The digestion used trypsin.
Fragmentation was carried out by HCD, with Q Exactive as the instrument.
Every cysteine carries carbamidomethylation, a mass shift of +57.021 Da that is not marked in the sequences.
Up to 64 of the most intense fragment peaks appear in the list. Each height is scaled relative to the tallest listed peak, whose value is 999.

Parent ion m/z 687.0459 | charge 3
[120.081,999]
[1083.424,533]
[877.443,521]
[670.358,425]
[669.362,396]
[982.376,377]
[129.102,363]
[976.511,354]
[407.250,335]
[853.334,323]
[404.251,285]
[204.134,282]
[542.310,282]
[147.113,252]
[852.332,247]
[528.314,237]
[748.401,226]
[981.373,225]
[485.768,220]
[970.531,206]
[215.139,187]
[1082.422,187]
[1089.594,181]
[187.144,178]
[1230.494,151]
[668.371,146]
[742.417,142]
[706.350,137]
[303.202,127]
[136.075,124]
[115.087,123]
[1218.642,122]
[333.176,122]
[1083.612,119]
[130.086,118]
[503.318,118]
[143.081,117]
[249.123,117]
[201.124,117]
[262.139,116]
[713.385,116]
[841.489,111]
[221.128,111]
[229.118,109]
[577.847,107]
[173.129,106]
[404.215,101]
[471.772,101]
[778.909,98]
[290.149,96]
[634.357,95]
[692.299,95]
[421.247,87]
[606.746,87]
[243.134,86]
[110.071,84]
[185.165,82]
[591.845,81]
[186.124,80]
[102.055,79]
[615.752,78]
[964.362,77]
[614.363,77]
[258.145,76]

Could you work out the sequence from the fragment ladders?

The neutral mass calculated from the precursor m/z 687.0459 and charge 3+ is 2058.116 Da.

y series (read from the C-terminus; start 19.018, water plus a proton):
y1 147.113: +128.095 = K
y2 204.134: +57.021 = G
y3 303.202: +99.068 = V
y4 404.251: +101.049 = T
y5 503.318: +99.067 = V
y6 634.357: +131.039 = M
y7 748.401: +114.044 = N
y8 877.443: +129.042 = E
y9 976.511: +99.068 = V
y10 1089.594: +113.083 = L/I
y11 1218.642: +129.048 = E
Subtracting the last y ion from MH+: 840.48 = an open gap

b ions read from the N-terminal end; the starting point is a proton (1.007):
b2 215.139: +214.132 = a gap that fits L/I + T (order open)
b ion 614.363: +399.224 = an open gap
b ion 742.417: +128.054 = Q
b ion 841.489: +99.072 = V
b ion 970.531: +129.042 = E
b ion 1083.612: +113.081 = L/I

These singly charged ions give only part of the sequence: <214.132><399.224>QVELVENMVTVGK. Mass does not tell L from I, so L stands for either.

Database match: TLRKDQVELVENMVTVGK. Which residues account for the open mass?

The gap of 214.132 is TL, calculated 214.132.
The gap of 399.224 is RKD, calculated 399.223.
Calculated mass 2058.114 Da; observed 2058.116 Da.

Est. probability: 0.99
Annotation: 102.055 Imm-E | 129.102 y1-H2O | 130.086 y1-NH3 | 147.113 y1 | 186.124 b3^2+ | 187.144 a2 | 204.134 y2 | 215.139 b2 | 258.145 internal TVG | 303.202 y3 | 404.251 y4 | 421.247 b7^2+ | 485.768 b8^2+ | 503.318 y5 | 542.310 b9^2+ | 591.845 b10^2+ | 614.363 b5 | 634.357 y6 | 713.385 b12^2+ | 742.417 b6 | 748.401 y7 | 778.909 b13^2+ | 841.489 b7 | 877.443 y8 | 970.531 b8 | 976.511 y9 | 1083.612 b9 | 1089.594 y10 | 1218.642 y11